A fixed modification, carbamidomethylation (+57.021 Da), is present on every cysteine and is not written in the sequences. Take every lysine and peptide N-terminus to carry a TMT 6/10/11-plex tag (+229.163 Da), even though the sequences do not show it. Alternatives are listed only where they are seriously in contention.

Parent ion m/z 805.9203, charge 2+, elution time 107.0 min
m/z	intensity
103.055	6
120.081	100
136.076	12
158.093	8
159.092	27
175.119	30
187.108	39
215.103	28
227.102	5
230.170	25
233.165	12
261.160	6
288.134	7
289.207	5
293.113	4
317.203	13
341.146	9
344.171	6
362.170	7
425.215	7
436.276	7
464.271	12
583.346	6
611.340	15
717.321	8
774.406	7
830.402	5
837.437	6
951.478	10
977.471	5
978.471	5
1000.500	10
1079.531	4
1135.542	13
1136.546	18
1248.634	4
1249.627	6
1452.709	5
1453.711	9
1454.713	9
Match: SFFPENWLWR [99%]
Modified residues: only the fixed ones
Formula: C77[13C]4H108N17[15N]O17
Calculated monoisotopic mass: 1609.8244 Da
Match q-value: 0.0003
Protein match: C4a anaphylatoxin (A0ABI7YU38)
Protein's organism: Felis catus
Residues the ladder does not order: P4-E5, W7-W9
Ion assignments: 120.081 is imm(F); 158.093 is y1-17; 159.092 is imm(W); 175.119 is y1; 227.102 is int PE; 230.170 is cleaved tag; 289.207 is a1; 317.203 is b1; 341.146 is int PEN; 344.171 is y2-17; 436.276 is a2; 464.271 is b2; 583.346 is a3; 611.340 is b3; 774.406 is y5; 837.437 is b5; 951.478 is b6; 1000.500 is y7

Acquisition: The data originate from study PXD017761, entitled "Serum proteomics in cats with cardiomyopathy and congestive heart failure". The sample comes from Felis catus. The study looks for serum protein biomarkers of feline primary cardiomyopathy with congestive heart failure. Serum from cats with cardiomyopathy and congestive heart failure, cats with asymptomatic cardiomyopathy and healthy cats was compared by TMT-based quantitative proteomics. Each run is a TMT sixplex pool of five samples plus a pooled internal standard. Experimental condition: material: serum. Proteins were digested with trypsin. Mass spectrometer: Q Exactive.